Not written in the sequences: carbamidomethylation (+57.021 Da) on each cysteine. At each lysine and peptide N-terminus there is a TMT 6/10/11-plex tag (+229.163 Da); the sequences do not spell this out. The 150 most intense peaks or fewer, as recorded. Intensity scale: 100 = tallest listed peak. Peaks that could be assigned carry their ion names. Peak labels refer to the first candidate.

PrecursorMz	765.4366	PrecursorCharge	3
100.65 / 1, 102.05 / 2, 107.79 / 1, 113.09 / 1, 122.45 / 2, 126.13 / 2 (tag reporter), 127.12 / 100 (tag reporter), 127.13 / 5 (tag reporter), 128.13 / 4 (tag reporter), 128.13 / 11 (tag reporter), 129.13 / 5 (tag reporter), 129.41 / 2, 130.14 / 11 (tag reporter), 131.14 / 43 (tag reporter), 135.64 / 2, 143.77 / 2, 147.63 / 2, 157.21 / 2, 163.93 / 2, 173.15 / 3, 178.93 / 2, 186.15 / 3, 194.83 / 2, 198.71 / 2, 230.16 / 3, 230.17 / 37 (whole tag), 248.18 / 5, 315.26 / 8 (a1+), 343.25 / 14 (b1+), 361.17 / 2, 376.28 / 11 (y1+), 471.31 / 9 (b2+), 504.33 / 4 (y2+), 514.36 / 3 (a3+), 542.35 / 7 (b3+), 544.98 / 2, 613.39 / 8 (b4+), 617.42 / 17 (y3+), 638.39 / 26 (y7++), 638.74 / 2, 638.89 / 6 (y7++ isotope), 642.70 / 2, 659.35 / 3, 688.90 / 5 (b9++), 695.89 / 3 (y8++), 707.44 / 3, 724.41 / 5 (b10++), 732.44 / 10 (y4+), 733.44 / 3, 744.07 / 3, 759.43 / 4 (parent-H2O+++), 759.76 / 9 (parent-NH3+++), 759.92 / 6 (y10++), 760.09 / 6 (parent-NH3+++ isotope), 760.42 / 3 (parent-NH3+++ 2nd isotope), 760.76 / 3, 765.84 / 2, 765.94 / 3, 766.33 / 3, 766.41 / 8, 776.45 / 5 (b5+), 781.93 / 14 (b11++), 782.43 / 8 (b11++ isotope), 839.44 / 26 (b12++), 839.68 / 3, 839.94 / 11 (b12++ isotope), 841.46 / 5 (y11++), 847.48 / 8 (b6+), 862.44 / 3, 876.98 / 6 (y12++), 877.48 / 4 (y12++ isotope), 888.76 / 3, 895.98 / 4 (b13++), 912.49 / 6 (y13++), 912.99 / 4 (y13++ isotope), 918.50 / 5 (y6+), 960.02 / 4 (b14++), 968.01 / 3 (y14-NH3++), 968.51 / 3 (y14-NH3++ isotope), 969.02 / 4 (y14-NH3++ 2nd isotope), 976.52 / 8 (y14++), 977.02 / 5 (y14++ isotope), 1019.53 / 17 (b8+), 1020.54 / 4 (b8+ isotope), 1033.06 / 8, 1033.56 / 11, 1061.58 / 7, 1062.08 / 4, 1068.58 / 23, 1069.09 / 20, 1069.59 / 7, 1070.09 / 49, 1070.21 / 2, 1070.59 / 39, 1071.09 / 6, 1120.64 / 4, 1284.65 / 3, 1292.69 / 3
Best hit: LQAAYAGDKADDIQK, firm
Modified residues: only the fixed ones; Formula: C93[13C]12H171N22[15N]3O31; Explained intensity: 66%; Backbone bonds with an ion: 14 of 14; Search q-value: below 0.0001; Organism: Felis catus; Precursor neutral mass: 2293.288 Da; Order taken from the database: none

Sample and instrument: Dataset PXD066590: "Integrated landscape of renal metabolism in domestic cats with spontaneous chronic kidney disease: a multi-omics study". Sampled organism(s): Felis catus. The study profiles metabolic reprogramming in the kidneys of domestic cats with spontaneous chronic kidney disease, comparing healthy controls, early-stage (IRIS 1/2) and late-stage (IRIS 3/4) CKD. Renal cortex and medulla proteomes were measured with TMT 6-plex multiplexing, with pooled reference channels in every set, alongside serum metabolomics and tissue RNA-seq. Recorded for this sample: material: kidney medulla. Proteins were proteolysed with trypsin. Instrument = Orbitrap Fusion Lumos.